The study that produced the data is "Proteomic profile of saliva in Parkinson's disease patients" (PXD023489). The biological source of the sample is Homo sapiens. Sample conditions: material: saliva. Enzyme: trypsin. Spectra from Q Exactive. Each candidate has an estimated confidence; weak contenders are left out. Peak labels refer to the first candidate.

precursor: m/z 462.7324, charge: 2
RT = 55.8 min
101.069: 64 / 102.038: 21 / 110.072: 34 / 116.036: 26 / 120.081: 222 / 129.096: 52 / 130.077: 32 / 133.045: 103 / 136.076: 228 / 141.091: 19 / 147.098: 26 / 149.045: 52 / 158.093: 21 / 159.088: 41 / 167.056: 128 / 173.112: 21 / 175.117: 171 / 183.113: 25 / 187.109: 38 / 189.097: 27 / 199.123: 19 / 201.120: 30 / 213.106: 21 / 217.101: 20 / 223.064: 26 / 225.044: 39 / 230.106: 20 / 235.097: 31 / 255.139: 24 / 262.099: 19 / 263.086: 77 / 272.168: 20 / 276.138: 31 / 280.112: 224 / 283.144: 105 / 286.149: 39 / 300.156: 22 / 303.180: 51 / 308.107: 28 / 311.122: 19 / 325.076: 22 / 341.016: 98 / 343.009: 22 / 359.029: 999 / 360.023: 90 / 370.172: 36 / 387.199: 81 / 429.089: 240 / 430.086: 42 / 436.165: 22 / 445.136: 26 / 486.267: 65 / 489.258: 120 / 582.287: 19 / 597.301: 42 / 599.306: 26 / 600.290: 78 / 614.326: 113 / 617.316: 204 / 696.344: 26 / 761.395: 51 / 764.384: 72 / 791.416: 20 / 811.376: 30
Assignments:
  175.117 y1 +R
  387.199 y3 +PD
  486.267 y4 +V
  614.326 y5 +Q
  761.395 y6 +F
  158.093 y1-NH3
  370.172 y3-NH3
  597.301 y5-NH3
  283.144 a2
  120.081 imm. F
  136.076 imm. Y
Sequence: YFQVPDR (99%)
Mods: none
Molecular formula: C43H61N11O12
Theoretical neutral mass: 923.4501 Da
Protein match: N-acetyl-D-glucosamine kinase (NAGK, Q9UJ70)
Residues: 191-197
Protein's organism: Homo sapiens
Observed mass: 923.450 Da
Order taken from the database: P5-D6